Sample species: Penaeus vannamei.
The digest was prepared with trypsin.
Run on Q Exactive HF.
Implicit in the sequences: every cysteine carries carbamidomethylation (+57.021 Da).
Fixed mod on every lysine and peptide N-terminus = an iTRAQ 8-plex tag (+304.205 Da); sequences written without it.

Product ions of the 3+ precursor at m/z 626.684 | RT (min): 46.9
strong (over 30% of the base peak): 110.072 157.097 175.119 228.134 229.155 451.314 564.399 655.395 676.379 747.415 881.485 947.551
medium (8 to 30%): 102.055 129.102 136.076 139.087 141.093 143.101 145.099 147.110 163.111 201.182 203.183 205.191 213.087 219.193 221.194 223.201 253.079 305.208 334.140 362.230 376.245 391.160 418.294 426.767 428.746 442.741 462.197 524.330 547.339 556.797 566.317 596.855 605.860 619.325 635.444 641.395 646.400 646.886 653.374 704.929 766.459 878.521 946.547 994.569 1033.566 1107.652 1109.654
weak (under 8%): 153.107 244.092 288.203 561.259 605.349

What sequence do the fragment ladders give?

The precursor at m/z 626.684 with charge 3+ has a neutral mass of 1877.030 Da.

y ladder, read from the C-terminal end, beginning with water plus a proton (19.018):
y1 175.119: +156.101 = R
y2 288.203: +113.084 = L/I
y4 524.330: +236.127 = possibly H + V
y5 653.374: +129.044 = E
y6 766.459: +113.085 = L/I
y7 881.485: +115.026 = D
y8 994.569: +113.084 = L/I
Remaining mass between the last y ion and MH+: 883.47 = a gap that this step does not resolve

For the b series, read from the N-terminus and start from a proton (1.007):
b1 418.294: +417.287 = L/I with the terminal +304.21
b2 547.339: +129.045 = E
b3 676.379: +129.040 = E
b4 747.415: +71.036 = A

The complement of y 994.569 lies 137.06 from b 747.415: H

Together the steps give LEEAHLDLE[236.127 Da]LR, with each open stretch written as its mass. L stands for leucine or isoleucine, which have the same mass.

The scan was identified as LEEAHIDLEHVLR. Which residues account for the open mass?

- HV: calculated 236.127, observed 236.127
The whole peptide comes to 1877.031 Da, against 1877.030 measured.

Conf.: confident
Peak labels: [(175.119, "y1"), (288.203, "y2"), (524.330, "y4"), (653.374, "y5"), (766.459, "y6"), (881.485, "y7"), (994.569, "y8"), (566.317, "y9(2+)"), (418.294, "b1"), (547.339, "b2"), (676.379, "b3"), (747.415, "b4"), (442.741, "b5(2+)"), (556.797, "b7(2+)"), (102.055, "immonium E"), (110.072, "immonium H")]